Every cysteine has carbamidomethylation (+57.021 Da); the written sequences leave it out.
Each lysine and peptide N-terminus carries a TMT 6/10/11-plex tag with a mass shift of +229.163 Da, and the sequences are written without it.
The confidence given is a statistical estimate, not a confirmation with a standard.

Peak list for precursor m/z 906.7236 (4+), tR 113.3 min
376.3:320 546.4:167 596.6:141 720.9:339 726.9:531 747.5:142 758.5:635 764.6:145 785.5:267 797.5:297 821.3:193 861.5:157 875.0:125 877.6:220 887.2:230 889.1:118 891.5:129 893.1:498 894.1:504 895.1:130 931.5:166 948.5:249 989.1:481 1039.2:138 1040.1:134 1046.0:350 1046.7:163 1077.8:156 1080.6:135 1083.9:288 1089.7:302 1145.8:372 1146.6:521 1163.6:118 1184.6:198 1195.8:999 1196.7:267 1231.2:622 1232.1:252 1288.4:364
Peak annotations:
376.3: y1 +K
546.4: y3 +GL
747.5: y5 +SN
861.5: y6 +N
948.5: y7 +S
1163.6: y9 +NT
785.5: b7
1039.2: b19(2+)
1145.8: b21(2+) +TL
1195.8: b22(2+) +V
1231.2: b23(2+) +A
1288.4: b24(2+) +N
1080.6: b20-H2O(2+)
931.5: b17(2+) or y7-NH3
1089.7: b20(2+) or y30(3+)
Proposed sequence: AGVEAGAPPGRAPDQEETNTLVANTSNSNGLK, high, 90%
Mods: only the fixed ones; Theoretical neutral mass: 3622.8593 Da; Error: +1.7 ppm; Intensity explained: 39%; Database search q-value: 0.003; From protein: Proton-coupled zinc antiporter SLC30A1 (Slc30a1, Q60738); Residues: 167-198

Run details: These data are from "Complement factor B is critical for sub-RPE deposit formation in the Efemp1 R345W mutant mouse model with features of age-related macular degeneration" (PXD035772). Species: Mus musculus. The protease here was trypsin. Fragmentation by CID; spectra measured on Orbitrap Fusion Lumos. Fragment tolerance: 0.5 m/z.